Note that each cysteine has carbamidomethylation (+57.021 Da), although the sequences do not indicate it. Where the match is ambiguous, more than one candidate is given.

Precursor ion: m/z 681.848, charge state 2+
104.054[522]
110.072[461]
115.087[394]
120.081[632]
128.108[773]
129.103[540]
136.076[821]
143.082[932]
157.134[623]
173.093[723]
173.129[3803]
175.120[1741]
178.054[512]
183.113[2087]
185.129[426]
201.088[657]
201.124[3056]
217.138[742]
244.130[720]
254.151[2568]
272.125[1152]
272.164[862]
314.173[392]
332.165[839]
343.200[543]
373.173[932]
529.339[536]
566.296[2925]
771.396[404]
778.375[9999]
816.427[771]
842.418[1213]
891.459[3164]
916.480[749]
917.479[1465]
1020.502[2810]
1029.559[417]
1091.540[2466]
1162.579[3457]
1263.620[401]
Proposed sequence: VTAAELPDYVER
Posterior probability: 99%
Not ruled out: none
Modified residues: none
Calculated monoisotopic mass: 1361.6827 Da
Share of listed intensity explained: 80%
Bond coverage: 8 of 11
Protein: assimilatory sulfite reductase (ferredoxin) (sir, A0ABY3YXW1)
Organism: Streptomyces rimosus
Precursor neutral mass: 1361.681 Da
Order taken from the database: P7-D8, Y9-E11
Labelled peaks: {"AA-CO internal": 115.087, "Y immonium": 136.076, "AA internal": 143.082, "TA internal": 173.093, "a2": 173.129, "y1": 175.120, "b2-H2O": 183.113, "AE internal": 201.088, "b2": 201.124, "TAA internal": 244.130, "b3-H2O": 254.151, "AAE internal": 272.125, "b3": 272.164, "AEL internal": 314.173, "b4": 343.200, "TAAE internal": 373.173, "y4": 566.296, "y6": 778.375, "y7": 891.459, "y8": 1020.502, "y9": 1091.540, "y10": 1162.579, "y11": 1263.620}

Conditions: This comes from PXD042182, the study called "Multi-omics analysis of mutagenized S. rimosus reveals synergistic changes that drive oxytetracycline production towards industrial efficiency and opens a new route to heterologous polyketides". The biological source of the sample is Streptomyces rimosus subsp. rimosus. Sample conditions: material: cells. Cleaved with trypsin. The instrument was Q Exactive HF. These are deconvoluted peaks, so an ion of higher charge, the precursor included, can appear at its 1+ m/z.